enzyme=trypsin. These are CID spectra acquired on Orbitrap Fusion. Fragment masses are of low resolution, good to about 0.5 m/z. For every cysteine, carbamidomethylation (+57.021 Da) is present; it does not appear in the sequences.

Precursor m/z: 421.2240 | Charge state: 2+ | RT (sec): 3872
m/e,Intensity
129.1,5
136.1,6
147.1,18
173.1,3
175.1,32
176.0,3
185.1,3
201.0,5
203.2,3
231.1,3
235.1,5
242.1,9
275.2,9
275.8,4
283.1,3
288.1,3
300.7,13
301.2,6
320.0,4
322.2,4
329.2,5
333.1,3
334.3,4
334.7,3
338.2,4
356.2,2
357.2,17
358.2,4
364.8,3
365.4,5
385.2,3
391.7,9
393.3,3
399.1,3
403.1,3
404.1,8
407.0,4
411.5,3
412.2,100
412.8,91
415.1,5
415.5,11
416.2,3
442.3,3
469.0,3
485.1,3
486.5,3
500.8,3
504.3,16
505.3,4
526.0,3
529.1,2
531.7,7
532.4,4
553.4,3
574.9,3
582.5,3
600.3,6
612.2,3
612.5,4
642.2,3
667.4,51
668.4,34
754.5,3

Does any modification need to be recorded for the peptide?
No, nothing to report.

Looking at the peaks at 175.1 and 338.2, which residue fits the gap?
The two peaks differ by 163.1; this matches tyrosine (Y), residue mass 163.1.

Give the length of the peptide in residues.
7 residues.

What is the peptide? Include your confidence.
SSYFPLK [very high]

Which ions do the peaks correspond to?
129.1 (y1-H2O) | 136.1 (imm Y) | 147.1 (y1 or a2) | 175.1 (b2) | 242.1 (y2-H2O) | 338.2 (b3) | 357.2 (y3) | 358.2 (y3 13C) | 412.2 (p-H2O++) | 485.1 (b4) | 504.3 (y4) | 505.3 (y4 13C) | 667.4 (y5) | 754.5 (y6)

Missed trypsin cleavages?
None present.

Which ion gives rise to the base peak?
The peak at m/z 412.2 comes from p-H2O++, that is, the whole peptide after loss of water.

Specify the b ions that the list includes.
b2, b3 and b4.

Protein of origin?
DNA damage-binding protein 1 (AB1Y20_023502, A0AB34JEM3), residues 1151 to 1157.